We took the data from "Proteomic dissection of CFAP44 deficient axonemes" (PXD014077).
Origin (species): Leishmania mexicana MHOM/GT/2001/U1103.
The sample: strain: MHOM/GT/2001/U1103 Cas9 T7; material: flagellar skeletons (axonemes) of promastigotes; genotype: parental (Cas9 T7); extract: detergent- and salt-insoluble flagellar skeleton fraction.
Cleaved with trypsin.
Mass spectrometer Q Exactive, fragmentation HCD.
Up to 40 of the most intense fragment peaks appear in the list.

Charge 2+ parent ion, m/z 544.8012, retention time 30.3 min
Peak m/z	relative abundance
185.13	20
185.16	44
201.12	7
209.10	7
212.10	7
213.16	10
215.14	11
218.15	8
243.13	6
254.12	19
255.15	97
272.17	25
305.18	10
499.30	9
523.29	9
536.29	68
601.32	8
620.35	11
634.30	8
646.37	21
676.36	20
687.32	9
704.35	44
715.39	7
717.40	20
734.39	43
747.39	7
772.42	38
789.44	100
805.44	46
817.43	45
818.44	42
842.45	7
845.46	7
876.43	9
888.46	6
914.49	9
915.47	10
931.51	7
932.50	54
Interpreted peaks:
272.17 → y2
499.30 → y5
646.37 → y6
717.40 → y7
818.44 → y8
932.50 → y9
704.35 → b7
817.43 → b8
914.49 → b9
255.15 → y2-NH3
915.47 → y9-NH3
254.12 → b2-NH3
687.32 → b7-NH3
676.36 → a7
789.44 → a8
536.29 → precursor-NH3(2+)
Proposed peptides:
1. RNTAFGGLPR (confident, 99%)
Chemical formula: C47H77N17O13
Cleavages seen: 8 of 9
Source protein: Radial spoke head protein 9 homolog (LMXM_32_2500, E9B489)
Residues: 198-207
Observed mass: 1087.588 Da
Order not shown by the fragments: none